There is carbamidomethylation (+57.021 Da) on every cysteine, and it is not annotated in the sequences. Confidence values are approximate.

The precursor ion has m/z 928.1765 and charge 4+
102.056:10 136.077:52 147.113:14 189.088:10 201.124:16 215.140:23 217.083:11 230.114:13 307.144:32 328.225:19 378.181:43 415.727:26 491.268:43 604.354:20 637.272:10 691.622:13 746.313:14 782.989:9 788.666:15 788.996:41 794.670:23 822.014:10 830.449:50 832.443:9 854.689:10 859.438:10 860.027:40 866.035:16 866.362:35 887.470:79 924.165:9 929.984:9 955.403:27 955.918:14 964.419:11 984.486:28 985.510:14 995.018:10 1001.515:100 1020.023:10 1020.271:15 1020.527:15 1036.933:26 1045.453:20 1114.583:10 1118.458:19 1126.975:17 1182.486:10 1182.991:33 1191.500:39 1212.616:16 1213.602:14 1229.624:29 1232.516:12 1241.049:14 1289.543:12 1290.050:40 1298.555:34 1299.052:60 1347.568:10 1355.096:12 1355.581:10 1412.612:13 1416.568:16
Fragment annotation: 147.113 y(1) +K; 307.144 y(2) +C; 378.181 y(3) +A; 491.268 y(4) +L; 604.354 y(5) +I; 830.449 y(7) +PE; 415.727 y(7)++; 887.470 y(8) +G; 1001.515 y(9) +N; 1114.583 y(10) +I; 1229.624 y(11) +D; 230.114 b(2) +QT; 1045.453 b(18)++; 1126.975 b(19)++ +Y; 1191.500 b(20)++ +E; 794.670 b(20)+++; 1241.049 b(21)++ +V; 1298.555 b(22)++ +D; 866.035 b(22)+++; 1355.096 b(23)++ +I; 984.486 y(9)-NH3; 1212.616 y(11)-NH3; 955.403 b(17)-NH3++; 1036.933 b(18)-NH3++; 1118.458 b(19)-NH3++; 1182.486 b(20)-H2O++; 1182.991 b(20)-NH3++; 1232.516 b(21)-NH3++; 1289.543 b(22)-H2O++; 1290.050 b(22)-NH3++; 102.056 imm. E; 136.077 imm. Y; 866.362 b(22)+++ 13C; 1299.052 b(22)++ 13C
Match: QTALDNEKDRDSHEDGDYYEVDINGPEILACK, 0.90
Chemical formula: C155H237N43O61S | Precursor error: +7.6 ppm | Backbone bonds with an ion: 14 of 31 | Source protein: Protein bicaudal D homolog 2 (BICD2, Q8TD16) | Location: 407-438 | Taxon: Homo sapiens | Order taken from the database: Q1-T2, A3-Y18, P26-E27

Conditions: The biological source of the sample is Homo sapiens. Sample details: extract: whole proteome; method: triplex SILAC (light/medium/heavy), basic reversed-phase fractionation, Q Exactive; silac mix: light DMSO, medium lenalidomide 1 uM, heavy lenalidomide 10 uM; fraction: 15. Digestion enzyme: trypsin. Frag. method: HCD.